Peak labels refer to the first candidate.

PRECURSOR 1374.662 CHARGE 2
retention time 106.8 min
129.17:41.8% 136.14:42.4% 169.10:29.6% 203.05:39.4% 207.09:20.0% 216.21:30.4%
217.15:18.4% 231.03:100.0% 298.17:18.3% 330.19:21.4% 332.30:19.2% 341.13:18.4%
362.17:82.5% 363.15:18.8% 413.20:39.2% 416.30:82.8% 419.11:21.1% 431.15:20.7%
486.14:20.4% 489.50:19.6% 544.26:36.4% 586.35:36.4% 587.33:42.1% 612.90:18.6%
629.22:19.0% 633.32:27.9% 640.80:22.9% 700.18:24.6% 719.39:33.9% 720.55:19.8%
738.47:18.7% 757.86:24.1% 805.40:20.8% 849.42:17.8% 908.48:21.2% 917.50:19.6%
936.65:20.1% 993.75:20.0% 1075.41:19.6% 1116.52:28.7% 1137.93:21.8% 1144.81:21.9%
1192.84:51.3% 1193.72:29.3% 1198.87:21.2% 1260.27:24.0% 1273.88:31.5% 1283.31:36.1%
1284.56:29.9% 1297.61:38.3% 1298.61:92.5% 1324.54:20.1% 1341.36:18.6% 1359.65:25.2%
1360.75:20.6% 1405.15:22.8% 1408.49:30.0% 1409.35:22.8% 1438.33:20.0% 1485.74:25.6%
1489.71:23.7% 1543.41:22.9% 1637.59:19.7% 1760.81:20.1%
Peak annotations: 416.30 is y3 | 719.39 is y6 | 1116.52 is y9 | 231.03 is b2 | 362.17 is b3 | 129.17 is y1-H2O | 849.42 is y7-NH3 | 544.26 is b5-H2O | 203.05 is a2 | 136.14 is Imm-Y | 363.15 is b3 M+1 | 720.55 is y6 M+1
Plausible peptides:
1. MVMISLEGEDGLDEIYSFSESLRK - 90%
Modifications: none; Explained intensity: 29%; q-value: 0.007; Neutral mass: 2747.309 Da; Order not shown by the fragments: M1-V2, I4-I15, Y16-F18, S19-S21, L22-K24

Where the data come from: Sample species: Homo sapiens. Sample conditions: strain: HEK; material: cell lysate; extract: GFP-Trap immunoprecipitation, on-bead trypsin/LysC digest; time: 2 days after transfection. The proteins had been digested by trypsin. Spectra were acquired by HCD fragmentation; the instrument was Orbitrap Fusion. Fragments were measured at unit resolution, so match them within 0.5 m/z.